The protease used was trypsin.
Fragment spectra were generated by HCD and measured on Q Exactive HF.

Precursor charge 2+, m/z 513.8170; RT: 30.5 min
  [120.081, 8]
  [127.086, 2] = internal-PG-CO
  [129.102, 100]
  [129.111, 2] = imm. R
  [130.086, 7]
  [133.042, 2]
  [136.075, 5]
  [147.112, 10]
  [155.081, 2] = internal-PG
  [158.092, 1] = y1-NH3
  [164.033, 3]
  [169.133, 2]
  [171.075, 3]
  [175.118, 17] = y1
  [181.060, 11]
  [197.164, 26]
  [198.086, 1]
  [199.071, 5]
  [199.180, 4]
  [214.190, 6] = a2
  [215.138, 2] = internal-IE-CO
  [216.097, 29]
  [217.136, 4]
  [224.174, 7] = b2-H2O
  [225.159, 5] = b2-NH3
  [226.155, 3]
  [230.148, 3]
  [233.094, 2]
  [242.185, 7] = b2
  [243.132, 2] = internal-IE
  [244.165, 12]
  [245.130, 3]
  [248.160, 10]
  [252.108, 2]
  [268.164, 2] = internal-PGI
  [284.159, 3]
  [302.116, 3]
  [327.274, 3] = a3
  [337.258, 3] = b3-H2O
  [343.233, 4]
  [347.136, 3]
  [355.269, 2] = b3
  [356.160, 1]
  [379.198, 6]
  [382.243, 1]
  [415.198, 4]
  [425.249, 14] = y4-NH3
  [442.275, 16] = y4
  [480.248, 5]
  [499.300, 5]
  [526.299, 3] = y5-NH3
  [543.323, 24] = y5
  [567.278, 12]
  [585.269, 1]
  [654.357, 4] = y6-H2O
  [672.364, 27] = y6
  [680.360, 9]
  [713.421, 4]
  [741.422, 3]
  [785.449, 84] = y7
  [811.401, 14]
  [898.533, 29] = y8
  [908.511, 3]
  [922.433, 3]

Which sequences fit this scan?
KIIETPGIR
Confidence in the match: high

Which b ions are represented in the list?
b2 and b3.